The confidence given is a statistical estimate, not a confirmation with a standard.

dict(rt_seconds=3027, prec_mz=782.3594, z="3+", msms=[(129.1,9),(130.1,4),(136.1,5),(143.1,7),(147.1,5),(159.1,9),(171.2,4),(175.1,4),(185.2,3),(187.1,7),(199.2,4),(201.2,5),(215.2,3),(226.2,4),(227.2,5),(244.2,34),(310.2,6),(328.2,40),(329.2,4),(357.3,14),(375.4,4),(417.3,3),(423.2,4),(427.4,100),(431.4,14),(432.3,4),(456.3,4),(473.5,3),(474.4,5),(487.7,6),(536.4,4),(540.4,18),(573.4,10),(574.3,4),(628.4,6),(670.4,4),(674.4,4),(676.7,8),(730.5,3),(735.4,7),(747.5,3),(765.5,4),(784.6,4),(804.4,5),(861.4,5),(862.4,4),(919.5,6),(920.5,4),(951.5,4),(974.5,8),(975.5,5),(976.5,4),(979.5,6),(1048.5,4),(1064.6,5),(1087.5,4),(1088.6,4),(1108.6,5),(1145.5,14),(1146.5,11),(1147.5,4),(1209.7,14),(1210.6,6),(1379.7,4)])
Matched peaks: 175.1 -> y1, 375.4 -> y3, 310.2 -> y5++, 747.5 -> y6, 804.4 -> y7, 919.5 -> y8, 1048.5 -> y9, 1145.5 -> y10, 573.4 -> y10++, 861.4 -> b6, 431.4 -> b6++, 974.5 -> b7, 487.7 -> b7++, 1087.5 -> b8, 357.3 -> y3-H2O, 920.5 -> y8 iso1, 975.5 -> b7 iso1, 1146.5 -> y10 iso1
Best match: C[+57.0215]AFC[+57.0215]H[+57.0215]QLILPEDGQDETVR [0.45] / [+57.0215]-C[+57.0215]AFC[+57.0215]HQLILPEDGQDETVR [0.40]

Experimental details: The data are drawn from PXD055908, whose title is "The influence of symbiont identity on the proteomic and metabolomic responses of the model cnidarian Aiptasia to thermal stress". The sample originates from Exaiptasia diaphana. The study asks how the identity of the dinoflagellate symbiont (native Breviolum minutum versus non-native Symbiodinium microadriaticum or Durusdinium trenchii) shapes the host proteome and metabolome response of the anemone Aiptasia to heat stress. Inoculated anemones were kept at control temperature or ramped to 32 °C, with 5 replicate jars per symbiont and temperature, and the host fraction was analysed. Recorded for this sample: material: host tissue fraction (symbionts removed). The enzyme used for digestion was trypsin. How were the spectra acquired? On Orbitrap Fusion Lumos, using HCD. Fragment tolerance: 0.5 m/z.